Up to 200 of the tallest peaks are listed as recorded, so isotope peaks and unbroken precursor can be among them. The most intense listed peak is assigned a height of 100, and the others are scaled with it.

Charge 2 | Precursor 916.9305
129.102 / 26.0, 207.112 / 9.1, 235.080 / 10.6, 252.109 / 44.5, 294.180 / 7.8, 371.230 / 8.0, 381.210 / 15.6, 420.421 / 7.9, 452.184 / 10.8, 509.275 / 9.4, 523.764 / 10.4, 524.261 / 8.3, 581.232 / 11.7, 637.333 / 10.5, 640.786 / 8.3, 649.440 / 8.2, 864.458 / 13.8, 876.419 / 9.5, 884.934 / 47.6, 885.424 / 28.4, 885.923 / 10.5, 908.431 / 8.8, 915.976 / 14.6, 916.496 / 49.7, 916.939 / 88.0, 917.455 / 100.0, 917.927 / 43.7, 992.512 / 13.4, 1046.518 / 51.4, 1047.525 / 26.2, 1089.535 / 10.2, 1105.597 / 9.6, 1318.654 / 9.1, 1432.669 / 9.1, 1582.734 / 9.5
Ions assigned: 129.102 (y(1)-H2O), 235.080 (b(2)-NH3), 252.109 (b(2)), 294.180 (y(2)), 381.210 (y(3)), 452.184 (b(4)), 509.275 (y(4)), 581.232 (b(5)), 637.333 (y(5)), 864.458 (y(7)), 884.934 (parent-CH4SO 2+), 908.431 (parent-NH3 2+), 916.939 (parent 2+), 992.512 (y(8)), 1105.597 (y(9))
Sequences that fit:
1. HNAEEM[Oxidation]IQNIQQSFK: very strong
Mods: oxidation on M6
Precursor error: -3.2 ppm
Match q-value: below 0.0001
Source protein: Uncharacterized protein (100114362, A0A7M7H0Y5)
Protein positions: 411-425
Organism: Nasonia vitripennis
Measured neutral mass: 1831.846 Da

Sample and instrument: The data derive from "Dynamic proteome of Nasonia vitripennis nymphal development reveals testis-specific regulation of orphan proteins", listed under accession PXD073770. The origin of the sample is Nasonia vitripennis. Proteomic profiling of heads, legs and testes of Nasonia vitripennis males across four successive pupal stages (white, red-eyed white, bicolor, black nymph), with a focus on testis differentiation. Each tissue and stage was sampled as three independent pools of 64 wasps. The sample was digested using trypsin. The mass spectrometer used for acquisition was Q Exactive HF.